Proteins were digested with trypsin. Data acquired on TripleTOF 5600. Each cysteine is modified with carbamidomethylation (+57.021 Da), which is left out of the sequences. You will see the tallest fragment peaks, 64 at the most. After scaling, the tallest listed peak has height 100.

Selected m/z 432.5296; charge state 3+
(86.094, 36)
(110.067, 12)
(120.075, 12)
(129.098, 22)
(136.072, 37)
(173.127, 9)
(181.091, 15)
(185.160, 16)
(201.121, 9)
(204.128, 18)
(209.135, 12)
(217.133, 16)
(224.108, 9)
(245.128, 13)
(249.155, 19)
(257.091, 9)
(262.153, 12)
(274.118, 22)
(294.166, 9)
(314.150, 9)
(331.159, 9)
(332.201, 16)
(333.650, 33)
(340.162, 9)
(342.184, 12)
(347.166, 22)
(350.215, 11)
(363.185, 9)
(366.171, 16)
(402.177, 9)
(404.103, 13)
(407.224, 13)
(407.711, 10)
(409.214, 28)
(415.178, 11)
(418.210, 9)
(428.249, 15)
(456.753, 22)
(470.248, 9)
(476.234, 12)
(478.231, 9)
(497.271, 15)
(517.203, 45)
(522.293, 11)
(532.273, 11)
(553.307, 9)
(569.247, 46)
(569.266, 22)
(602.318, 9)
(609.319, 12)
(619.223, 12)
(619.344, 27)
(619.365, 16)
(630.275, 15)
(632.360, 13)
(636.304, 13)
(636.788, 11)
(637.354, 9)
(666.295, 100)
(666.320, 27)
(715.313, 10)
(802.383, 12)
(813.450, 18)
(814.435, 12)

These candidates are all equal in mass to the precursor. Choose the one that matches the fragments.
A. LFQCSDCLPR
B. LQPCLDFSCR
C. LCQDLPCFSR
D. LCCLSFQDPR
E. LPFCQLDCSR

C.

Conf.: very high, 99%
Peak assignments: 409.214: y3, 569.247: y4, 666.295: y5, 333.650: y5++, 274.118: b2, 402.177: b3, 517.203: b4, 630.275: b5, 86.094: Imm-L/I